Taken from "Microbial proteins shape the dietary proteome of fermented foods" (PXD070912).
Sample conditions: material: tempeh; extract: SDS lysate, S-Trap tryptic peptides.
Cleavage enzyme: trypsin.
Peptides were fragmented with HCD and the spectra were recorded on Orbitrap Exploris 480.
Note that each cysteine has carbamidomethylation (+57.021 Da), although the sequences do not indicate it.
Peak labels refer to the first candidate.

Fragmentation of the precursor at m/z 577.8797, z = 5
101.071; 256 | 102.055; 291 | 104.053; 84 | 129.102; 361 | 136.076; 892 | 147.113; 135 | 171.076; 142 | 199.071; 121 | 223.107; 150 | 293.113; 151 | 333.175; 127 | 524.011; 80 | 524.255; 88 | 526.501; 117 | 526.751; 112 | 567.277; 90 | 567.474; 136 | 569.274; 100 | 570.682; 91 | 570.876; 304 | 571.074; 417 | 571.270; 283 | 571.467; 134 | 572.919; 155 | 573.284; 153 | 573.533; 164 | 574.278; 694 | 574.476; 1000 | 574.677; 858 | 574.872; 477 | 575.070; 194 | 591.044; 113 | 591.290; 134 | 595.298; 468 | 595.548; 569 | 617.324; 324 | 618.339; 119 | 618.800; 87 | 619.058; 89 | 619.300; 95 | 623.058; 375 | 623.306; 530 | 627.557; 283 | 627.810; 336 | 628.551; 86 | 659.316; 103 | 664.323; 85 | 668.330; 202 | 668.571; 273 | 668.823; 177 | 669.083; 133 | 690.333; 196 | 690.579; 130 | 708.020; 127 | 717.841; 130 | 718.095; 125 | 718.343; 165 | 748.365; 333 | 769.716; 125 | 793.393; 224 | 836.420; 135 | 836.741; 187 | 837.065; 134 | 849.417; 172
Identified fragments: 147.11 [y1+ +K], 333.18 [y3+ +GE], 617.32 [y6+ +GNI], 748.37 [y7+ +M], 849.42 [y8+ +T], 708.02 [y19+++], 769.72 [y21+++ +GQ], 793.39 [y22+++ +A], 836.42 [y23+++ +E], 129.10 [y1-H2O+], 199.07 [b2-NH3+], 101.07 [a1+], 574.28 [p-H2O^5], 574.48 [p-NH3^5], 102.06 [immonium E], 104.05 [immonium M], 136.08 [immonium Y], 574.68 [p-NH3^5 isotope], 574.87 [p-NH3^5 2nd isotope], 575.07 [p-NH3^5 3rd isotope]
First choice: QSYEAGQTKGRTEEKTNQTMGNIGEK (90%)
Modifications: none
Share of listed intensity explained: 46%
Cleavages seen: 9 of 25
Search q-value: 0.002
Residues the ladder does not order: Q1-Y3, G6-Q7, T8-Q18, G21-I23, G24-E25